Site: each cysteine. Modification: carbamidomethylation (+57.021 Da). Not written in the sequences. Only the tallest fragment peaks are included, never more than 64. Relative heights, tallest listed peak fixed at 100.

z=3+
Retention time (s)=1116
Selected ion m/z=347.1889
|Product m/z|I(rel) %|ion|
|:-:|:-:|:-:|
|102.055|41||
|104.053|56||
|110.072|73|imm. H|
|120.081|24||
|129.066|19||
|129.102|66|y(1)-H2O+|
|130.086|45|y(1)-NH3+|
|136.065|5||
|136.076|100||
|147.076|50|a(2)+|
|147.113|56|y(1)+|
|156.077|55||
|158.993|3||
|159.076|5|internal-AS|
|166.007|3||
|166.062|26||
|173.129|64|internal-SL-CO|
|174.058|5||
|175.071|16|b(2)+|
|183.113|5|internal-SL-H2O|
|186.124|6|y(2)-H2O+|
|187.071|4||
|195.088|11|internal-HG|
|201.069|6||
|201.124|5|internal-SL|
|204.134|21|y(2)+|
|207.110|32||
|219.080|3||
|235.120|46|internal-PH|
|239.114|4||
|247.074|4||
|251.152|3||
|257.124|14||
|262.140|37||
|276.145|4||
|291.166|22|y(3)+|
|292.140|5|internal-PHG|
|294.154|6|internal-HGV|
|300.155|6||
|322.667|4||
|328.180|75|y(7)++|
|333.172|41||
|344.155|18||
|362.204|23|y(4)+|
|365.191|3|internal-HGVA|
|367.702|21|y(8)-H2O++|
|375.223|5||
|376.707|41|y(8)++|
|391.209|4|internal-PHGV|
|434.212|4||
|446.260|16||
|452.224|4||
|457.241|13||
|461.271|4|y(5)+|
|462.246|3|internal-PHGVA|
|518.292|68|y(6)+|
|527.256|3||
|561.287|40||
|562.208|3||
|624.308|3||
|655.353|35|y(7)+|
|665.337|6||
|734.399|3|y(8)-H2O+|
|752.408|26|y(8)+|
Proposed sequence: SSLPHGVASGK
Estimated confidence: very high
Modifications: none
Precursor mass error: -0.9 ppm
Share of listed intensity explained: 57%
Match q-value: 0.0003
Order not fixed by the main ion series: none

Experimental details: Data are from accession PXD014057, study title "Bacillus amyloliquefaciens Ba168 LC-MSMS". The specimen is from Bacillus amyloliquefaciens. Sample conditions: strain: Ba168 (CGMCC 6462); material: culture supernatant proteins; medium: inorganic nitrogen medium (glucose, ammonium sulfate); time: 72 h; extract: ammonium sulfate precipitate, tryptic digest. Digestion enzyme: trypsin. The mass spectrometer used for acquisition was Q Exactive.